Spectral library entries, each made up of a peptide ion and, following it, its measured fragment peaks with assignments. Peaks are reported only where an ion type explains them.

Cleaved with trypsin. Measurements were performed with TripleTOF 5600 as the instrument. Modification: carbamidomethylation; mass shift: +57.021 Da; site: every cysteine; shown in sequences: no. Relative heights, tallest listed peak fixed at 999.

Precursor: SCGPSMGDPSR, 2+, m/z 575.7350
133.043 37 C(cam) immonium
175.116 106 y1
248.070 174 b2
305.090 75 b3
341.193 81 y3-H2O
342.176 125 y3-NH3
359.203 999 y3
531.253 293 y5
602.206 31 b6-H2O
620.227 31 b6
662.290 120 y6
732.310 25 y7-NH3
749.330 88 y7
792.263 43 b8
846.367 59 y8
885.393 74 y9-H2O
886.381 28 y9-NH3
903.401 538 y9
1150.454 252 precursor
Match probability: 0.99